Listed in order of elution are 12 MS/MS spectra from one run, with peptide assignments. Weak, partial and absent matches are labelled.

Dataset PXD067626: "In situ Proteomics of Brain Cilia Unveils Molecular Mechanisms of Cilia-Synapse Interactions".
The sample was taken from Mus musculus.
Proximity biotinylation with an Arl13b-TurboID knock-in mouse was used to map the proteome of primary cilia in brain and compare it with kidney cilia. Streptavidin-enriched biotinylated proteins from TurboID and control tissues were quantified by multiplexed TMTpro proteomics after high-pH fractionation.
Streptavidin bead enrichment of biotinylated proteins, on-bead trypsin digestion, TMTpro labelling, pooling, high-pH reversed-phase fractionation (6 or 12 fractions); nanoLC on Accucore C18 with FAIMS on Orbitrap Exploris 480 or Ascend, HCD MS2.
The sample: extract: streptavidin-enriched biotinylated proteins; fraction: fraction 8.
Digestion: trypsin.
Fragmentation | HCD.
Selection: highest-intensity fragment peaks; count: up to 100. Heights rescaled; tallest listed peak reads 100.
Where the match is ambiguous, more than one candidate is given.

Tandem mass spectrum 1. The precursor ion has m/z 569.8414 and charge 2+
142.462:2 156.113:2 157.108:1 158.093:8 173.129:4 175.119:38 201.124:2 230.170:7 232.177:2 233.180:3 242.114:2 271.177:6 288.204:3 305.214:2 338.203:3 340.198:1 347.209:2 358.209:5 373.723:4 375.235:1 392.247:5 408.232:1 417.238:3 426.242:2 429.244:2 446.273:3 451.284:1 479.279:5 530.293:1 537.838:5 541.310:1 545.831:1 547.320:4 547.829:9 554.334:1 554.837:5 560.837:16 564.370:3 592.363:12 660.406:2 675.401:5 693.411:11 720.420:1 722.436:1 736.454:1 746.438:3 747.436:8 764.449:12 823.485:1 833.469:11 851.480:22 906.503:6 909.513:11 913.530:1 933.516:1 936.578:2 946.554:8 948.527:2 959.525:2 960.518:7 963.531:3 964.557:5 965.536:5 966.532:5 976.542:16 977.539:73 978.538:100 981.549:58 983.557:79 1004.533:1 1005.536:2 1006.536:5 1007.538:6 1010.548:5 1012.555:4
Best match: [+304.2071]-SSITASLR [confident]
Modifications: a TMTpro tag on the N-terminus
Precursor error: +0.4 ppm
Explained intensity: 31%
Bond coverage: 7 of 7
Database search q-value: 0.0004
Assigned peaks: y1-H2O (157.108), y1-NH3 (158.093), y1 (175.119), y2-NH3 (271.177), y2 (288.204), tag ion (305.214), y3-NH3 (358.209), y3 (375.235), b1 (392.247), y4-NH3 (429.244), y4 (446.273), a2 (451.284), b2 (479.279), y5-NH3 (530.293), y5 (547.320), p-H2O++ (560.837), a3 (564.370), b3 (592.363), y6 (660.406), b4-H2O (675.401), b4 (693.411), a5 (736.454), b5-H2O (746.438), y7 (747.436), b5 (764.449), a6 (823.485), b6-H2O (833.469), b6 (851.480), b7-H2O (946.554), b7 (964.557)

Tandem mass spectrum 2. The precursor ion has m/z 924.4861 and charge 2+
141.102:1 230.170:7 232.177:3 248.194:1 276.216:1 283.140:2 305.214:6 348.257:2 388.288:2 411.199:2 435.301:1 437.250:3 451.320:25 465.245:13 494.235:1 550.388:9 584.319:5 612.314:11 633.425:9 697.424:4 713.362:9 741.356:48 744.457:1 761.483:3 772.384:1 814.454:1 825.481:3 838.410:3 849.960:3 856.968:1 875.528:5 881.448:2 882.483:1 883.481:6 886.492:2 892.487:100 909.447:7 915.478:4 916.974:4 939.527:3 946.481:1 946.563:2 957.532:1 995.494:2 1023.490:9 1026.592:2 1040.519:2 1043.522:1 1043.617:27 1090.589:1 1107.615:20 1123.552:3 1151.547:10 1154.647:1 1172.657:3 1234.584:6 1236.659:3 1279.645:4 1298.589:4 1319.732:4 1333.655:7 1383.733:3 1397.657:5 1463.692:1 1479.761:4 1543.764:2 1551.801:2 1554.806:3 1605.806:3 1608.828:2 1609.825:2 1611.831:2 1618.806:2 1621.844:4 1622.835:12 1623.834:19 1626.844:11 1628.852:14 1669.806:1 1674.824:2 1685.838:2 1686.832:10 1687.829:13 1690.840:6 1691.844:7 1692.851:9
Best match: [+304.2071]-C[+57.0215]FEPANQM[+15.9949]VK[+304.2071] [confident]
Modifications: a TMTpro tag on the N-terminus, carbamidomethylation on C1, oxidation on M8 and a TMTpro tag on K10
Precursor error: +0.5 ppm
Explained intensity: 67%
Bond coverage: 9 of 9
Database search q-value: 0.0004
Assigned peaks: PAN internal (283.140), tag ion (305.214), PANQ internal (411.199), a1 (437.250), y1 (451.320), b1 (465.245), y2 (550.388), a2 (584.319), b2 (612.314), y3-CH4SO (633.425), y3 (697.424), a3 (713.362), b3 (741.356), y4-CH4SO (761.483), y4 (825.481), b4 (838.410), y5-CH4SO (875.528), a5 (881.448), p-CH4SO++ (892.487), b5 (909.447), p-H2O++ (915.478), y5 (939.527), y6-CH4SO (946.563), a6 (995.494), b6 (1023.490), y7-CH4SO (1043.617), y7-NH3 (1090.589), y7 (1107.615), a7 (1123.552), b7 (1151.547), y8-CH4SO (1172.657), b8-CH4SO (1234.584), y8 (1236.659), b8 (1298.589), y9-CH4SO (1319.732), b9-CH4SO (1333.655), y9 (1383.733), b9 (1397.657)

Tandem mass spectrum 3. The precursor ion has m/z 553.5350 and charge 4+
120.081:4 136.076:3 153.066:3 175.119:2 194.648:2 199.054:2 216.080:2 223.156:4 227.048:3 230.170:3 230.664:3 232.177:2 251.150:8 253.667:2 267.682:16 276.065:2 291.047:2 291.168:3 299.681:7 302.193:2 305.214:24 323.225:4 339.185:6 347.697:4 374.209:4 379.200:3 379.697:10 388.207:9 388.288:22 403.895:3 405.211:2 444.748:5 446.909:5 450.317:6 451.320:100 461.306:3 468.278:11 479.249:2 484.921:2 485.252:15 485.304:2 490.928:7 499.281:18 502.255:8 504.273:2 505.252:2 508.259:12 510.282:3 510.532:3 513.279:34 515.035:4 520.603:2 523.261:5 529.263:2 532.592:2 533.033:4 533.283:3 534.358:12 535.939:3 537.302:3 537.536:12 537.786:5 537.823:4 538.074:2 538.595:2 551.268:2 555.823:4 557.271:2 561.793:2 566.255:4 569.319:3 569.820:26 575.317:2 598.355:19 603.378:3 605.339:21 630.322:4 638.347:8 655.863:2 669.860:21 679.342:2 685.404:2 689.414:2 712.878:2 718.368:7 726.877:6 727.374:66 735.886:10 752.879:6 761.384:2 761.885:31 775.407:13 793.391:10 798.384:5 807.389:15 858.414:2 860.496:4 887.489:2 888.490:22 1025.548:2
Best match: [+304.2071]-YS[-18.0106]THLHLAEDC[+57.0215]M[+15.9949]K[+304.2071] [tentative]; alternatively [+304.2071]-YST[-18.0106]HLHLAEDC[+57.0215]M[+15.9949]K[+304.2071] [doubtful]
Protein match: Syntaxin-binding protein 1 (Stxbp1, O08599)
Position in protein: 344-356
Assigned peaks for the leading candidate: Imm-Y (136.076), HL-CO internal (223.156), HL internal (251.150), y2-CH4SO++ (267.682), DC[+57.0215] internal (276.065), y2-NH3++ (291.168), y2++ (299.681), tag ion (305.214), y3-CH4SO++ (347.697), b4-H2O++ (379.200), y3++ (379.697), b4++ (388.207), b8+++ (403.895), b5++ (444.748), b9+++ (446.909), y1 (451.320), b1 (468.278), b10+++ (485.252), b6-H2O++ (504.273), b6++ (513.279), y2-CH4SO (534.358), b2 (537.302), p-CH4SO++++ (537.536), p-CH4SO++++ iso1 (537.786), b11+++ (538.595), b7++ (569.820), y2 (598.355), b8++ (605.339), b3 (638.347), b9++ (669.860), b10-H2O++ (718.368), b10++ (727.374), b4 (775.407), b11-H2O++ (798.384), b11++ (807.389), a5 (860.496), b5 (888.490), b6 (1025.548)

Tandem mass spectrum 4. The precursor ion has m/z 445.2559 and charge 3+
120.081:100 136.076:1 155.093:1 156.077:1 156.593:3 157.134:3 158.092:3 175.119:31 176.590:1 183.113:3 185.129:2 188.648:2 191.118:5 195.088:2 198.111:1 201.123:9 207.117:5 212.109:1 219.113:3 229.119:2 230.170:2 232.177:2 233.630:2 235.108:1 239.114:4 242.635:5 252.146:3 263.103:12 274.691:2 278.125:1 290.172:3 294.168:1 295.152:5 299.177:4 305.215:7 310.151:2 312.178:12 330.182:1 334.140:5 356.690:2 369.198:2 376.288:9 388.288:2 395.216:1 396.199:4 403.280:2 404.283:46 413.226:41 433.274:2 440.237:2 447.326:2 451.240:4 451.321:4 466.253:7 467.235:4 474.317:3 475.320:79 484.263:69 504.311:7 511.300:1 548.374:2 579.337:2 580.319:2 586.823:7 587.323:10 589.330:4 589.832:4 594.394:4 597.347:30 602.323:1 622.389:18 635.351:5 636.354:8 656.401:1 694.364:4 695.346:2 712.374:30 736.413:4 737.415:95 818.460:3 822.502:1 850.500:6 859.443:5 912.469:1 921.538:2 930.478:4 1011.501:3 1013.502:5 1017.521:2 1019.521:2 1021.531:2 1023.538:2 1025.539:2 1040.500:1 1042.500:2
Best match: [+304.2071]-VAFDLATHR [confident]
Modifications: a TMTpro tag on the N-terminus
Precursor error: -1.2 ppm
Explained intensity: 85%
Bond coverage: 8 of 8
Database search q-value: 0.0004
Protein match: Methylmalonyl-CoA mutase, mitochondrial (Mmut, P16332)
Position in protein: 134-142
Assigned peaks: Imm-F (120.081), y2++ (156.593), LA-CO internal (157.134), y1-NH3 (158.092), y1 (175.119), LA internal (185.129), AF-CO internal (191.118), y3-H2O++ (198.111), DL-CO internal (201.123), y3++ (207.117), AF internal (219.113), DL internal (229.119), y4-H2O++ (233.630), FD-CO internal (235.108), TH internal (239.114), y4++ (242.635), FD internal (263.103), y5-H2O++ (290.172), y2-H2O (294.168), y2-NH3 (295.152), y5++ (299.177), tag ion (305.215), ATH internal (310.151), y2 (312.178), AFD internal (334.140), y6++ (356.690), a1 (376.288), y3-H2O (395.216), y3-NH3 (396.199), b1 (404.283), y3 (413.226), a2 (447.326), y4-H2O (466.253), y4-NH3 (467.235), b2 (475.320), y4 (484.263), y5-H2O (579.337), a3 (594.394), y5 (597.347), b3 (622.389), y6-H2O (694.364), y6-NH3 (695.346), y6 (712.374), b4 (737.415), a5 (822.502), b5 (850.500), y7 (859.443), y8-H2O (912.469), b6 (921.538), y8 (930.478)

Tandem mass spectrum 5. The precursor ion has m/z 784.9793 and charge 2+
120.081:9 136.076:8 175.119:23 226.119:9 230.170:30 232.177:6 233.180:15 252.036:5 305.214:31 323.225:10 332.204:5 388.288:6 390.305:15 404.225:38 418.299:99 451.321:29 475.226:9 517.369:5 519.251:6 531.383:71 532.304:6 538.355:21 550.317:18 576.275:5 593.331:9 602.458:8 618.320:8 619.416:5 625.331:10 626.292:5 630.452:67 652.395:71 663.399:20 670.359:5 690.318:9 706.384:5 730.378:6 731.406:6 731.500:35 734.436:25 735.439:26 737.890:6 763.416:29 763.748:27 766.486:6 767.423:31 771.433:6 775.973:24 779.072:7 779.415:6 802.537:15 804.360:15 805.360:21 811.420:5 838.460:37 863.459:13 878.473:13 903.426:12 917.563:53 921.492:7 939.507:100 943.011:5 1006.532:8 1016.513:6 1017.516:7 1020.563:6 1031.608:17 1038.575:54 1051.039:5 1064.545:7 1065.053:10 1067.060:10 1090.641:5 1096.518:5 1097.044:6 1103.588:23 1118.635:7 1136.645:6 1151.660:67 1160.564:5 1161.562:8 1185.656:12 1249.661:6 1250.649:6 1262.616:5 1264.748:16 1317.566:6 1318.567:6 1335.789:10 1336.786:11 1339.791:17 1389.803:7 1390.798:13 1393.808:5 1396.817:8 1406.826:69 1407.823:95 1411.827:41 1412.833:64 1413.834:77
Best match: [+304.2071]-LLVTADNSK[+304.2071] [confident]
Modifications: a TMTpro tag on the N-terminus and a TMTpro tag on K9
Precursor error: +0.6 ppm
Explained intensity: 44%
Bond coverage: 8 of 8
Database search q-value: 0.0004
Protein match: Sodium-driven chloride bicarbonate exchanger (Slc4a10, Q5DTL9)
Position in protein: 1097-1105
Assigned peaks: tag ion (305.214), a1 (390.305), b1 (418.299), y1 (451.321), b2 (531.383), y2 (538.355), a3 (602.458), b3 (630.452), y3 (652.395), b4 (731.500), y4 (767.423), p-H2O++ (775.973), b5 (802.537), y5 (838.460), b6 (917.563), y6-H2O (921.492), y6 (939.507), y7-H2O (1020.563), b7 (1031.608), y7 (1038.575), a8 (1090.641), b8 (1118.635), y8 (1151.660)

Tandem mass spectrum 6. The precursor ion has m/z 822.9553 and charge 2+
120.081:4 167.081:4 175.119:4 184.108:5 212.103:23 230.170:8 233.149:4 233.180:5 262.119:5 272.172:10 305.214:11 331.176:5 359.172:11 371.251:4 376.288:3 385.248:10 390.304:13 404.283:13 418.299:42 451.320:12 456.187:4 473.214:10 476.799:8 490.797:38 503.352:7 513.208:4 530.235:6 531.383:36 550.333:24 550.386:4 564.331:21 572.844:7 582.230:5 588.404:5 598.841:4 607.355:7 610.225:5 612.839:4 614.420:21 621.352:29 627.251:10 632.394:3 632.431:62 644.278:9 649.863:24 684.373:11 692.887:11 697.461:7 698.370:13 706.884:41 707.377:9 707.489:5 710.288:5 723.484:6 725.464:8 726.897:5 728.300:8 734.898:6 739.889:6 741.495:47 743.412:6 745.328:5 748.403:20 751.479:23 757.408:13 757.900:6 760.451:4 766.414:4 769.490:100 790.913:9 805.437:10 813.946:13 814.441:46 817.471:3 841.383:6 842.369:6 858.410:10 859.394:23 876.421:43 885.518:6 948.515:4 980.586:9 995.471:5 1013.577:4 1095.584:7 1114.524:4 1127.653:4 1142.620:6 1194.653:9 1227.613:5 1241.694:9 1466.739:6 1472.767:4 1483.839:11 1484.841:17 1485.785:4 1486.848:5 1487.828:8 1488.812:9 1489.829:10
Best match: [+304.2071]-IITHPNFNGNTL [confident]
Modifications: a TMTpro tag on the N-terminus
Precursor error: +0.3 ppm
Explained intensity: 65%
Bond coverage: 10 of 11
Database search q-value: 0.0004
Protein match: Trypsin (P00761)
Position in protein: 78-89
Assigned peaks: Imm-F (120.081), PN-CO internal (184.108), PN internal (212.103), y2 (233.149), NF internal (262.119), tag ion (305.214), PNF internal (359.172), a1 (390.304), b1 (418.299), PNFN internal (473.214), b6++ (490.797), PNFNG internal (530.235), b2 (531.383), b7++ (564.331), b8-NH3++ (612.839), b3-H2O (614.420), b8++ (621.352), b3 (632.431), PNFNGN internal (644.278), b9++ (649.863), b10-NH3++ (698.370), b10++ (706.884), a4 (741.495), b11-H2O++ (748.403), b4-H2O (751.479), b11++ (757.408), b4 (769.490), p-H2O++ (813.946), p-NH3++ (814.441), y8-H2O (858.410), y8-NH3 (859.394), y8 (876.421), b6 (980.586), y9-H2O (995.471), y10 (1114.524), b7 (1127.653), y11 (1227.613), b8 (1241.694)

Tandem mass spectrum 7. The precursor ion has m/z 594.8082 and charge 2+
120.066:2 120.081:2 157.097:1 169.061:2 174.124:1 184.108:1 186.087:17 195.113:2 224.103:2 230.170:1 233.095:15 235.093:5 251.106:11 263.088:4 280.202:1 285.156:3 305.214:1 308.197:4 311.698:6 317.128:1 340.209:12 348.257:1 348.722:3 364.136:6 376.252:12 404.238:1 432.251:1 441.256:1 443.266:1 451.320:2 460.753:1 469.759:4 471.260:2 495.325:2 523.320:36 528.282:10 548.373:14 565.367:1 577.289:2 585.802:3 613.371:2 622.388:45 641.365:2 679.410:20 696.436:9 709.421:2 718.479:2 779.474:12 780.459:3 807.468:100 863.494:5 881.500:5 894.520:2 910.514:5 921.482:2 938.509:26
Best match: [+304.2071]-AFVGQMMT [confident]
Modifications: a TMTpro tag on the N-terminus
Precursor error: +1.3 ppm
Explained intensity: 76%
Bond coverage: 7 of 7
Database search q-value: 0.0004
Protein match: Protein MON2 homolog (Mon2, Q80TL7)
Position in protein: 1542-1549
Assigned peaks: y1 (120.066), Imm-F (120.081), VG internal (157.097), GQ internal (186.087), y2-H2O (233.095), MM-CO internal (235.093), y2 (251.106), MM internal (263.088), VGQ internal (285.156), tag ion (305.214), GQM internal (317.128), a1 (348.257), y3-H2O (364.136), b1 (376.252), a2 (495.325), b2 (523.320), p-H2O++ (585.802), b3 (622.388), b4 (679.410), a5 (779.474), b5 (807.468), a6 (910.514), b6-NH3 (921.482), b6 (938.509)

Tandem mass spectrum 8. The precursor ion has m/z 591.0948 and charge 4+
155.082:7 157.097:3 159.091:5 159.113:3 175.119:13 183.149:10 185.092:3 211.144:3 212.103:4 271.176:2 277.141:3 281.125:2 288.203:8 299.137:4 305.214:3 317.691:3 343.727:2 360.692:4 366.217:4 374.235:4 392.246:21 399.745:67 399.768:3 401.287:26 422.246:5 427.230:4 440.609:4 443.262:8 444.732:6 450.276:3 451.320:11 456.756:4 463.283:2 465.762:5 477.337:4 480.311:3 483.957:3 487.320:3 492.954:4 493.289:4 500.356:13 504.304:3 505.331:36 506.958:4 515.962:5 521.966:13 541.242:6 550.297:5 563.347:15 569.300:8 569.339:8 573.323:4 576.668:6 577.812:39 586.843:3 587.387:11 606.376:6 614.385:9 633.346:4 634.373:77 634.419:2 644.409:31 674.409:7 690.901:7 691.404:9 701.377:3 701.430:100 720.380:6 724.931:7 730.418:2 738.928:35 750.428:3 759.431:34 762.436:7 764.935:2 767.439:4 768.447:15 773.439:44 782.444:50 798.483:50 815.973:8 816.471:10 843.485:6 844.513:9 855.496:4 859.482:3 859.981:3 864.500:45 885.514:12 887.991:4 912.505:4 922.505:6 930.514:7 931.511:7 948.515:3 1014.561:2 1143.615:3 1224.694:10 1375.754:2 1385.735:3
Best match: [+304.2071]-SLEPLHRPIESPGGSVLLR [confident]
Modifications: a TMTpro tag on the N-terminus
Precursor error: +0.0 ppm
Explained intensity: 78%
Bond coverage: 17 of 18
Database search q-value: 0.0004
Protein match: E3 ubiquitin-protein ligase HUWE1 (Huwe1, Q7TMY8)
Position in protein: 854-872
Assigned peaks: PG internal (155.082), SP-CO internal (157.097), y1 (175.119), PL-CO internal (183.149), SP internal (185.092), PL internal (211.144), PGG internal (212.103), y2-NH3 (271.176), y2 (288.203), SPGG internal (299.137), tag ion (305.214), b1 (392.246), y8++ (399.745), y3 (401.287), y9++ (443.262), a2 (477.337), b2-H2O (487.320), b10+++ (492.954), b10+++ iso1 (493.289), y4 (500.356), PLHR internal (504.304), b2 (505.331), b11+++ (521.966), b7++ (569.339), b13+++ (573.323), y16+++ (576.668), p-NH3++++ (586.843), y5 (587.387), a3 (606.376), b3 (634.373), y6 (644.409), b9++ (674.409), y13++ (690.901), y13++ iso1 (691.404), y7 (701.430), b10-NH3++ (730.418), b10++ (738.928), y14-H2O++ (750.428), y14++ (759.431), b11-H2O++ (773.439), b11++ (782.444), y8 (798.483), y15++ (815.973), y15++ iso1 (816.471), b5 (844.513), y16-H2O++ (855.496), b13++ (859.482), b13++ iso1 (859.981), y16++ (864.500), y9 (885.514), b14++ (887.991), b15-H2O++ (922.505), b15++ (931.511), y10 (1014.561), y12 (1224.694)

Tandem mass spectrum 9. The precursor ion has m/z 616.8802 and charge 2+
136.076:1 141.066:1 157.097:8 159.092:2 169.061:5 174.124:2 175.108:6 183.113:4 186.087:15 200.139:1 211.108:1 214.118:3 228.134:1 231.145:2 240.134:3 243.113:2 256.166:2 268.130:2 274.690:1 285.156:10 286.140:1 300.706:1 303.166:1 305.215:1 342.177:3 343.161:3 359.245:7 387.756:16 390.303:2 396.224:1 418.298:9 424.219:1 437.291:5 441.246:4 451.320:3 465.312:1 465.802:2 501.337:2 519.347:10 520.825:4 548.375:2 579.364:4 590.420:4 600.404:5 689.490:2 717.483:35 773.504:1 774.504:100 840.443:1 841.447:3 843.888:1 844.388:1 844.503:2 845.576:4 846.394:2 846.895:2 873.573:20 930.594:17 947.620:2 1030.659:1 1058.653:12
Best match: [+304.2071]-ITVVGVGQVG [confident]
Modifications: a TMTpro tag on the N-terminus
Precursor error: -0.2 ppm
Explained intensity: 75%
Bond coverage: 7 of 9
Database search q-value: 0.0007
Protein match: L-lactate dehydrogenase B chain (Ldhb, P16125)
Position in protein: 24-33
Assigned peaks: y2-H2O (157.097), y2 (175.108), GQ internal (186.087), QV-CO internal (200.139), GVG internal (214.118), QV internal (228.134), VVG internal (256.166), y3-H2O (285.156), y3-NH3 (286.140), y3 (303.166), tag ion (305.215), y4-H2O (342.177), y4-NH3 (343.161), a1 (390.303), b1 (418.298), b2-H2O (501.337), b2 (519.347), a3 (590.420), b3-H2O (600.404), a4 (689.490), b4 (717.483), b5 (774.504), a6 (845.576), b6 (873.573), b7 (930.594), a8 (1030.659), b8 (1058.653)

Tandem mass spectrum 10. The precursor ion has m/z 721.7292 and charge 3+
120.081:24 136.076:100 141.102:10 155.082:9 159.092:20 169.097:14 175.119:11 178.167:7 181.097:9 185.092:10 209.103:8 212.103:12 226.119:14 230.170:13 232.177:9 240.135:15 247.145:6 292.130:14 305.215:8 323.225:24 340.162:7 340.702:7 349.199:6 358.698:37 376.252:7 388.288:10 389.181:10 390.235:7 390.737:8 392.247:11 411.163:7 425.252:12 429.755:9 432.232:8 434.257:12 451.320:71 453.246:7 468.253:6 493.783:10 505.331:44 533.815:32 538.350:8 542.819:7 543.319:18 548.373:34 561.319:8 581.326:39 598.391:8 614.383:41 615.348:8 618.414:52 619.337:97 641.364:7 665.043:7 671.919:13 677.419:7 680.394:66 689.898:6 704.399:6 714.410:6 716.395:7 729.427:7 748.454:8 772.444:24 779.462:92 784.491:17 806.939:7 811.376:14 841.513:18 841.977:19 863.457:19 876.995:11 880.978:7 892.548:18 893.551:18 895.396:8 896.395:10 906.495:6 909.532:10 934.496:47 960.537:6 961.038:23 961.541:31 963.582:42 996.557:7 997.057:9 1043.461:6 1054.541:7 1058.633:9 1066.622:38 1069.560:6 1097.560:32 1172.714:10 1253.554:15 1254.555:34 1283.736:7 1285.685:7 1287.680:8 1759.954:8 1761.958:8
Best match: [+304.2071]-AAGDPFAYPGAGGLYK[+304.2071] [confident]
Modifications: a TMTpro tag on the N-terminus and a TMTpro tag on K16
Precursor error: +0.0 ppm
Explained intensity: 35%
Bond coverage: 10 of 15
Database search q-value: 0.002
Protein match: SRC kinase signaling inhibitor 1 (Srcin1, A0A571BG39)
Position in protein: 414-429
Assigned peaks: Imm-F (120.081), Imm-Y (136.076), PGA internal (226.119), tag ion (305.215), PGAGG internal (340.162), b1 (376.252), AYPG internal (389.181), y1 (451.320), PGAGGL internal (453.246), y8++ (533.815), y2 (614.383), y9++ (615.348), b4 (619.337), b5 (716.395), y4 (784.491), y5 (841.513), b6 (863.457), a7 (906.495), b7 (934.496), y8 (1066.622), a8 (1069.560), b8 (1097.560)

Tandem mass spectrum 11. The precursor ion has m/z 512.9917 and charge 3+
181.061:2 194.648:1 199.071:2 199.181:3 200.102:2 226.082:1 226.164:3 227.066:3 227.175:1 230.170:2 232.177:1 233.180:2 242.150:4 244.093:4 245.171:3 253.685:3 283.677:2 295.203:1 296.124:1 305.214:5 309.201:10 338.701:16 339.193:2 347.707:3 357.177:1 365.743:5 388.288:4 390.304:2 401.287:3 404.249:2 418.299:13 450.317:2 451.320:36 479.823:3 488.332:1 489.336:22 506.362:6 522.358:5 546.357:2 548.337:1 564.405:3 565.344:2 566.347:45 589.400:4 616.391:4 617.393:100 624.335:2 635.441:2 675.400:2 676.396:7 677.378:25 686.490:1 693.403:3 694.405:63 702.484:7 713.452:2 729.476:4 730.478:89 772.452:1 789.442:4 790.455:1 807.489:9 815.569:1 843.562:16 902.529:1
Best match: [+304.2071]-LAQLIQDK[+304.2071] [confident]
Modifications: a TMTpro tag on the N-terminus and a TMTpro tag on K8
Precursor error: +0.0 ppm
Explained intensity: 84%
Bond coverage: 7 of 7
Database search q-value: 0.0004
Protein match: Syntaxin-binding protein 1 (Stxbp1, O08599)
Position in protein: 201-208
Assigned peaks: LI-CO internal (199.181), AQ internal (200.102), y1++ (226.164), LI internal (227.175), QL internal (242.150), QD internal (244.093), y2++ (283.677), tag ion (305.214), y3-H2O++ (338.701), y3-NH3++ (339.193), y3++ (347.707), IQD internal (357.177), a1 (390.304), y4++ (404.249), b1 (418.299), y1 (451.320), b2 (489.336), y2-H2O (548.337), y2 (566.347), a3 (589.400), b3 (617.393), y3-H2O (676.396), y3-NH3 (677.378), y3 (694.405), a4 (702.484), b4-NH3 (713.452), b4 (730.478), y4-NH3 (790.455), y4 (807.489), a5 (815.569), b5 (843.562)

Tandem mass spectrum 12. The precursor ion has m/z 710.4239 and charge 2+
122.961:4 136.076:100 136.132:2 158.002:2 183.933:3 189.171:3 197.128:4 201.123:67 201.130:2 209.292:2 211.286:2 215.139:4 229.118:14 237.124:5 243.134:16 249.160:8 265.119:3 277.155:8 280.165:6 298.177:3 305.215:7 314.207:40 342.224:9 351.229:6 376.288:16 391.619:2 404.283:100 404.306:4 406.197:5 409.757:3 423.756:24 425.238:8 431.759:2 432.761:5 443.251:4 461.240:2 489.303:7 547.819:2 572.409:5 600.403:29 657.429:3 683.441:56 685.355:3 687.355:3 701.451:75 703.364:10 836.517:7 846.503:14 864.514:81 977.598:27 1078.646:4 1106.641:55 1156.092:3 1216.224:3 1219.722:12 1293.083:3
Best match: [+304.2071]-VPVTYLELLS[-18.0106] [fairly confident]
Modifications: a TMTpro tag on the N-terminus and dehydration on S10
Precursor error: -0.9 ppm
Explained intensity: 87%
Bond coverage: 7 of 9
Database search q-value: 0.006
Protein match: Endophilin-B2 (Sh3glb2, Q8R3V5)
Position in protein: 391-400
Assigned peaks: Imm-Y (136.076), PV internal (197.128), y2 (201.123), LE-CO internal (215.139), TY-CO internal (237.124), LE internal (243.134), YL-CO internal (249.160), TY internal (265.119), YL internal (277.155), PVT-H2O internal (280.165), PVT internal (298.177), tag ion (305.215), y3 (314.207), a1 (376.288), b1 (404.283), YLE internal (406.197), y4-H2O (425.238), y4 (443.251), PVTY internal (461.240), a3 (572.409), b3 (600.403), b4-H2O (683.441), b4 (701.451), PVTYLE internal (703.364), a5 (836.517), b5-H2O (846.503), b5 (864.514), b6 (977.598), a7 (1078.646), b7 (1106.641), b8 (1219.722)